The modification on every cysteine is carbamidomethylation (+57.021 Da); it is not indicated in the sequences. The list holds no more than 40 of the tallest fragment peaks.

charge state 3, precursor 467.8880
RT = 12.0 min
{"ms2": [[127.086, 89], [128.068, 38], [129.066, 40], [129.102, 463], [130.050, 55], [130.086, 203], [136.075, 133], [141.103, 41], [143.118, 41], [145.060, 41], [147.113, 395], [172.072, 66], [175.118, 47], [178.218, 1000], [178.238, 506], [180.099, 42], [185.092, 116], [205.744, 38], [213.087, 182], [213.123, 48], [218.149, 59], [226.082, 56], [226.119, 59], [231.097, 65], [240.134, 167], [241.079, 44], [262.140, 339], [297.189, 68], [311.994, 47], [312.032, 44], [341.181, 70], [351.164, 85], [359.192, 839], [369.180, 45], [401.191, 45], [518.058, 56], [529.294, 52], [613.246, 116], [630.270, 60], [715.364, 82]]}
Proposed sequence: KEEENENGIPDK
Conf.: 90%
Competing matches: none
Elemental formula: C57H92N16O25; Calculated monoisotopic mass: 1400.6420 Da; Precursor error: +0.2 ppm; Matched intensity: 53%; Bond coverage: 5 of 11; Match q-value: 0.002; Measured neutral mass: 1400.642 Da
Peak annotations: 129.102 [y1-H2O] | 130.086 [y1-NH3] | 147.113 [y1] | 172.072 [NG internal] | 180.099 [y3 2+] | 185.092 [b3-H2O 2+] | 213.087 [PD internal] | 240.134 [b2-H2O] | 262.140 [y2] | 341.181 [y3-H2O] | 359.192 [y3] | 369.180 [b3-H2O] | 529.294 [y5] | 613.246 [b5-NH3] | 630.270 [b5]

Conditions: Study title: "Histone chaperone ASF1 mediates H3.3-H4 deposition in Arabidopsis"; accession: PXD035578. The analysed material came from Arabidopsis thaliana. Conditions of this sample: strain: Col-0; method: IP-MS, 140 min gradient, Orbitrap. Peptides were generated by digestion with trypsin. Fragmentation was carried out by HCD.